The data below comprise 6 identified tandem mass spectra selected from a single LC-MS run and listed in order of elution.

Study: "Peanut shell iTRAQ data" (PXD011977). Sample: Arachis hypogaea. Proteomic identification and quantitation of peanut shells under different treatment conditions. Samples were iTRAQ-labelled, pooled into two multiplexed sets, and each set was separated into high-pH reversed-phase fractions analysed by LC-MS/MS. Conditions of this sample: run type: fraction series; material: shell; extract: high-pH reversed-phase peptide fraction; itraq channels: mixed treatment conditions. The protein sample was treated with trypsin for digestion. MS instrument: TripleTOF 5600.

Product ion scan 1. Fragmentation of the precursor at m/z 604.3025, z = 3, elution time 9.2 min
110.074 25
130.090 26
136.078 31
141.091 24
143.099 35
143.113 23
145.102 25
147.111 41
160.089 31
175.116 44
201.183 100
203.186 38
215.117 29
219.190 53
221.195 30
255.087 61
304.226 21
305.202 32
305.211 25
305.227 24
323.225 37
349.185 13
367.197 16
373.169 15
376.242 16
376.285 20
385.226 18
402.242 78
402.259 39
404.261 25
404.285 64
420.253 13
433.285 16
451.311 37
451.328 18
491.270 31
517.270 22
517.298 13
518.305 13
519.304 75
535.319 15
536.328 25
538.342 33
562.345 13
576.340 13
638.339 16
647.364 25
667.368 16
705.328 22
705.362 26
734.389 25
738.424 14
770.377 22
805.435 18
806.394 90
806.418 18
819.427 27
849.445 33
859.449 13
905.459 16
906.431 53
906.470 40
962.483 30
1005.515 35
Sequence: (+304.21)-VDQSDGVTTSDGIGR - 0.99
Modifications: an iTRAQ 8-plex tag on the N-terminus; Explained intensity: 36%; Cleavages seen: 11 of 14
Fragment annotation:
806.394: y8
402.242: y4
519.304: b2
404.285: b1
906.431: b6
175.116: y1
1005.515: b7
962.483: y10
215.117: y2-NH3
705.362: y7
734.389: b4
305.211: whole tag
647.364: b3
517.270: y5
376.285: a1
385.226: y4-NH3
905.459: y9
373.169: int DGVT

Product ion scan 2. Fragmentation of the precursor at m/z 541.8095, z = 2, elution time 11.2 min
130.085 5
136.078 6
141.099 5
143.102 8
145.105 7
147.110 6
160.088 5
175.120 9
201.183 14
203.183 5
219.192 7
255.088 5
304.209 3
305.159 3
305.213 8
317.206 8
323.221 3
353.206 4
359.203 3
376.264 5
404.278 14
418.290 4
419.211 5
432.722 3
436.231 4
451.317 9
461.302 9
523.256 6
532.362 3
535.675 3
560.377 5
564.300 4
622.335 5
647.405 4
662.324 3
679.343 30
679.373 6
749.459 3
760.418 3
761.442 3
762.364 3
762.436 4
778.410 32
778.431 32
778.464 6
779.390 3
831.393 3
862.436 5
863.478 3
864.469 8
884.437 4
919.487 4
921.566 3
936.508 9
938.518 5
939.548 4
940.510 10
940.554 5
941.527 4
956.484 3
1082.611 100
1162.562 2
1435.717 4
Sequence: (+304.21)-VGVSNFR - 0.99
Modifications: an iTRAQ 8-plex tag on the N-terminus; Explained intensity: 22%; Cleavages seen: 6 of 6
Fragment annotation:
679.343: y6
404.278: b1
175.120: y1
461.302: b2
305.213: whole tag
523.256: y4
419.211: y3-NH3
622.335: y5
560.377: b3
647.405: b4
436.231: y3
761.442: b5
662.324: y6-NH3
305.159: y2-NH3

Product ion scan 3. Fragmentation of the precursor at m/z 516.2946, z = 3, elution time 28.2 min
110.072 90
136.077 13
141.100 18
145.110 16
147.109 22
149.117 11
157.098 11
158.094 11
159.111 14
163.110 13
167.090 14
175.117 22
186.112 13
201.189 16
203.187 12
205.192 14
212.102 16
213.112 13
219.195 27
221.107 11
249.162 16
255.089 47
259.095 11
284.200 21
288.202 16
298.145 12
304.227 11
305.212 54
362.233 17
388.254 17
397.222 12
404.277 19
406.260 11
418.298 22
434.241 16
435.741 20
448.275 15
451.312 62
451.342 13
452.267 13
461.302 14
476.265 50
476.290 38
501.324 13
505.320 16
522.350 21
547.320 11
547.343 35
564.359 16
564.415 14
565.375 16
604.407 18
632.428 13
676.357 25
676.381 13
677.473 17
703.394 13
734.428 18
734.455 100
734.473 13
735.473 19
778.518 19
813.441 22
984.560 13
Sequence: (+304.21)-LEEHGLLYIR - 0.99
Modifications: an iTRAQ 8-plex tag on the N-terminus; Explained intensity: 34%; Cleavages seen: 8 of 9
Fragment annotation:
734.455: y6
110.072: H immonium
305.212: whole tag
547.343: b2
175.117: y1
418.298: b1
813.441: b4
435.741: b5²⁺
564.359: y4
288.202: y2
434.241: y3-NH3
136.077: Y immonium
676.381: b3
158.094: y1-NH3
547.320: y4-NH3

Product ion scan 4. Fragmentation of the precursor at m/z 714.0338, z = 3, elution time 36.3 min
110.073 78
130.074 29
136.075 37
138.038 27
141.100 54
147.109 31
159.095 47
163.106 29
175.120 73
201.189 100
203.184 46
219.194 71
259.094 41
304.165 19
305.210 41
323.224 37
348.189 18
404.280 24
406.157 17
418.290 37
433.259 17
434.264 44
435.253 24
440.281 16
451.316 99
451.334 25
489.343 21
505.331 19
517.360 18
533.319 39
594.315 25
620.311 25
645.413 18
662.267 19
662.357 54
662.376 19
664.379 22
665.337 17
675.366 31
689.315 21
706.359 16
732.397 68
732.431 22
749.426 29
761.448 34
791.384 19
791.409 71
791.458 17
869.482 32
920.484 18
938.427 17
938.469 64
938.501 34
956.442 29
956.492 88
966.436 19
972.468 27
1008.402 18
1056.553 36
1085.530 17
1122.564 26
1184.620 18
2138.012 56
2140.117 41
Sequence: (+304.21)-EVEEFFVSHGTQSIAR - 0.95
Modifications: an iTRAQ 8-plex tag on the N-terminus; Explained intensity: 31%; Cleavages seen: 9 of 15
Fragment annotation:
956.492: y9
110.073: H immonium
175.120: y1
791.409: b4
732.397: y7
938.469: b5
662.357: b3
305.210: whole tag
533.319: b2
675.366: y6
505.331: a2
920.484: b5-H2O
1184.620: b7
406.157: int EEF
1085.530: b6

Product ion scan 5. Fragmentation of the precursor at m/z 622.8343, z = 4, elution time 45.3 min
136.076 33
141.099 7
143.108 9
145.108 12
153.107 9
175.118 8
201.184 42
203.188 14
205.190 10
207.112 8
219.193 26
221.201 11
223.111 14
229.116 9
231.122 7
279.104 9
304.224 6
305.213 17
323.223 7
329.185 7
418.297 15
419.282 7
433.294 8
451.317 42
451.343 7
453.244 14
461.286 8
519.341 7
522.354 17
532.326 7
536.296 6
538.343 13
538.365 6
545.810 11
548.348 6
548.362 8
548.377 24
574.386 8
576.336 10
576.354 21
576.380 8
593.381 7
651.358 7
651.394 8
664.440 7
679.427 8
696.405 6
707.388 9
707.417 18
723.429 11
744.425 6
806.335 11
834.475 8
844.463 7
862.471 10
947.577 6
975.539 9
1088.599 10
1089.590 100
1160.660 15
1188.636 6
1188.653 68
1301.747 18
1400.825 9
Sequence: (+304.21)-LTGMPTESFEDIAQAAAK(+304.21) - 0.90
Modifications: an iTRAQ 8-plex tag on the N-terminus and an iTRAQ 8-plex tag on K18; Explained intensity: 17%; Cleavages seen: 7 of 17
Fragment annotation:
451.317: y1
548.377: a3
707.417: b4
305.213: whole tag
522.354: y2
418.297: b1
593.381: y3
664.440: y4
519.341: b2

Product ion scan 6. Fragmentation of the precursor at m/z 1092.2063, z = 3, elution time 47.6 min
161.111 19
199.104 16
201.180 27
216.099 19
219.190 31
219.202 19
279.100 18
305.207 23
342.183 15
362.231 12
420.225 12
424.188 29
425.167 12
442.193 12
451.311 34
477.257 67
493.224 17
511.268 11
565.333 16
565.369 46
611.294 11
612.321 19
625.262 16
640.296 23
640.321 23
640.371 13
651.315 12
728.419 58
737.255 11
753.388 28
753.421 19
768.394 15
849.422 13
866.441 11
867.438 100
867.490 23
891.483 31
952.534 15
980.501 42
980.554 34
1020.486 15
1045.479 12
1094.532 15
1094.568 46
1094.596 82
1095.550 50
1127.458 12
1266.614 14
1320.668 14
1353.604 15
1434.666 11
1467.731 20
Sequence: (+304.21)-GDYLNINPENTLC(+57.02)LSDMEYYNK(+304.21) - 0.99
Modifications: an iTRAQ 8-plex tag on the N-terminus, carbamidomethylation on C13 and an iTRAQ 8-plex tag on K22; Explained intensity: 45%; Cleavages seen: 14 of 21
Fragment annotation:
867.438: b5
477.257: b2
728.419: y3
565.369: y2
1094.568: b7
451.311: y1
980.554: b6
891.483: y4
640.321: b3
612.321: a3
753.421: b4
952.534: a6
1353.604: y8
1266.614: y7
1320.668: b9
849.422: b5-H2O
362.231: b1
442.193: int PENT